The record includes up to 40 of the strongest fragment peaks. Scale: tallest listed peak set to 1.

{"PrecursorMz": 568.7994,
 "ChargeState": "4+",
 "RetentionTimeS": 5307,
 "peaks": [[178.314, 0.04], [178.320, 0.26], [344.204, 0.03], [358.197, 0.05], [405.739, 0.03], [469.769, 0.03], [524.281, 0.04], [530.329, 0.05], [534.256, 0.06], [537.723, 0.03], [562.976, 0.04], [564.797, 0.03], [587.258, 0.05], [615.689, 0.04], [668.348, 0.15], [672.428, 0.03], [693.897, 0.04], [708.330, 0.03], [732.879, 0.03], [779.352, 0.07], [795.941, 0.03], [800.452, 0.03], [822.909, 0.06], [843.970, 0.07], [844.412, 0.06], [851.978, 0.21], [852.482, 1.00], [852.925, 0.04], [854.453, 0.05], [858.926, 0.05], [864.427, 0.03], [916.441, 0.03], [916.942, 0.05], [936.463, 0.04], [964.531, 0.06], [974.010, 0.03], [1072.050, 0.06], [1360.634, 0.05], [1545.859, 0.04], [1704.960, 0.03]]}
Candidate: HATEPGHVSTAMPGNIVDVLVK, 60%
Fragment ions:
ion	m/z
b16+++	534.256
c21++	1072.050
c17++	858.926
y6+	672.428
z19++	974.010

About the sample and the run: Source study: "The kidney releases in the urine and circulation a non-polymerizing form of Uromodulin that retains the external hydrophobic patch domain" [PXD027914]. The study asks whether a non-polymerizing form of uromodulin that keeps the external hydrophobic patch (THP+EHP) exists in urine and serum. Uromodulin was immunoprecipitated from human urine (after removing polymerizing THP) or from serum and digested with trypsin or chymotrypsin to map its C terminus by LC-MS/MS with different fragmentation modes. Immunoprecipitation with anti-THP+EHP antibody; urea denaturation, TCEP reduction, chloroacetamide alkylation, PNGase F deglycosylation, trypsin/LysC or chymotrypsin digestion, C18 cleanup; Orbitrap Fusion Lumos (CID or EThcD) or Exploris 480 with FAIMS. Recorded for this sample: organism: Homo sapiens; method: Orbitrap Fusion Lumos, trypsin digest, EThcD. Proteolysis was carried out with trypsin. The experiment used EThcD for fragmentation.